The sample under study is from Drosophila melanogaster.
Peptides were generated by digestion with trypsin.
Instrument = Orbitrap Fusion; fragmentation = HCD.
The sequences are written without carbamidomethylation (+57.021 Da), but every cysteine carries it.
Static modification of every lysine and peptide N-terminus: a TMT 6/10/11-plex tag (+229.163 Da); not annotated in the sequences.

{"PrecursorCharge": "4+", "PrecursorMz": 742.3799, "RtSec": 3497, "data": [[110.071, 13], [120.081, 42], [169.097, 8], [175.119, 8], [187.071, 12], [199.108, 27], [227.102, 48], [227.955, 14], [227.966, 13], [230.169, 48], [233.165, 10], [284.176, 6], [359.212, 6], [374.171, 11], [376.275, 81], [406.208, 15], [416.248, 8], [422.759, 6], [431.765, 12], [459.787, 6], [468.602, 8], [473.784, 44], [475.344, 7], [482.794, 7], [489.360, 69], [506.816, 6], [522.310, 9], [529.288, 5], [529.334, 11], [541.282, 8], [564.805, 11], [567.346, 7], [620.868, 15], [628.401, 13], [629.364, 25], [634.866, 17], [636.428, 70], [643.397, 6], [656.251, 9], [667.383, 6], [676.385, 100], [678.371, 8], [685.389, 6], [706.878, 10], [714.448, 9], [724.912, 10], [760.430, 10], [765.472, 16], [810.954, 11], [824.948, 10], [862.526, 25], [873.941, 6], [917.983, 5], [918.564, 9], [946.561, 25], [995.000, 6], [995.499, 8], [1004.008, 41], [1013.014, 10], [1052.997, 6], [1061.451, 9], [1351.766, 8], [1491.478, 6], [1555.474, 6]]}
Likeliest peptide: EETKPPQT(ph)PAEGEGDPEFIK
Reliability: 98%
Modifications: phosphorylation on T8
Formula: C120[13C]12H208N26[15N]3O45P
Monoisotopic mass: 2965.4930 Da
Bond coverage: 10 of 19
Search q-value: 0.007
Precursor neutral mass: 2965.490 Da
Order taken from the database: E2-K4, P6-Q7, T8-E11, G12-D15
Matched peaks: b8-H3PO4²⁺ 676.385 | y1 376.275 | y3 636.428 | y2 489.360 | PE internal 227.102 | cleaved tag 230.169 | b4²⁺ 473.784 | imm F 120.081 | b15-H3PO4²⁺ 1004.008 | PE-CO internal 199.108 | y5 862.526 | b4 946.561 | b7²⁺ 634.866 | y4 765.472 | EG internal 187.071 | y5²⁺ 431.765 | PEF internal 374.171 | b10-H3PO4²⁺ 760.430 | b11-H3PO4²⁺ 824.948 | b9-H3PO4²⁺ 724.912 | a4 918.564 | b5²⁺ 522.310 | PA internal 169.097 | b8-H3PO4 1351.766 | b15²⁺ 1052.997 | b11²⁺ 873.941 | b1 359.212 | y5-H2O²⁺ 422.759 | b13-H3PO4²⁺ 917.983